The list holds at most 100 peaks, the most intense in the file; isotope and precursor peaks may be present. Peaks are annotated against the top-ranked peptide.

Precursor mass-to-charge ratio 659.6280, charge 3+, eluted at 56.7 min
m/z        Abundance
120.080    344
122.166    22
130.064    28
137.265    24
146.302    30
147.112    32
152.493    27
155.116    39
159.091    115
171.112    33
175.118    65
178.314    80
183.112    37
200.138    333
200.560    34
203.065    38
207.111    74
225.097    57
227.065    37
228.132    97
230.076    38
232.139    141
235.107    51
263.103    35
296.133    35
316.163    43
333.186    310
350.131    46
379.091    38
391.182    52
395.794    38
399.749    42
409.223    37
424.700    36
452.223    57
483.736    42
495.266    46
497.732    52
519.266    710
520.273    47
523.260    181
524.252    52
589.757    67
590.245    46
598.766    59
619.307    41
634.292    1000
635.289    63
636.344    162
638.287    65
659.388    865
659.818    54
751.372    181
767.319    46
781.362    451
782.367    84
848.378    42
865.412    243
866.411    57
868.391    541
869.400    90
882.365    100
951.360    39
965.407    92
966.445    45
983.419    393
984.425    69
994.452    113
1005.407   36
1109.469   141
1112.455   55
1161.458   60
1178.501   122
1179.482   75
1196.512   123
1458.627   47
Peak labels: 120.08 imm(F), 159.09 imm(W), 175.12 y1, 200.14 a2, 203.07 internal DS, 207.11 internal SF-28, 225.10 internal SH, 228.13 b2, 230.08 internal DN, 232.14 y2, 235.11 internal SF, 263.10 internal FD, 296.13 internal SHA, 316.16 y3-17, 333.19 y3, 350.13 internal DSF, 391.18 y6(2+), 424.70 b8-17(2+), 452.22 b4, 495.27 a5, 497.73 b9(2+), 519.27 y4, 520.27 y4 M+1, 523.26 b5, 589.76 b11-18(2+), 590.25 b11-17(2+), 598.77 b11(2+), 634.29 y5, 636.34 b6, 751.37 b7, 781.36 y6, 782.37 y6 M+1, 848.38 b8-17, 865.41 b8, 866.41 b8 M+1, 868.39 y7, 869.40 y7 M+1, 965.41 y8-18, 983.42 y8, 984.43 y8 M+1, 994.45 b9, 1109.47 b10, 1112.46 y9, 1178.50 b11-18, 1179.48 b11-17, 1196.51 b11
Proposed peptides:
- NLSHAIDNEDSFDWTGR, probability 99%
Chemical formula: C84H121N25O31
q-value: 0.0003
Order not shown by the fragments: N1-L2, S3-H4

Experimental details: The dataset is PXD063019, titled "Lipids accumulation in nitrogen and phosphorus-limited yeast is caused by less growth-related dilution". Species listed for the study: Yarrowia lipolytica and Rhodotorula toruloides. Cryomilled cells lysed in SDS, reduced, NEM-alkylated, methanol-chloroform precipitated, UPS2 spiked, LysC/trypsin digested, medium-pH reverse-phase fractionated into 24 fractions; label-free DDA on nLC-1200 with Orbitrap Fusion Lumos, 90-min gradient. For digestion, trypsin was used. The experiment used HCD for fragmentation.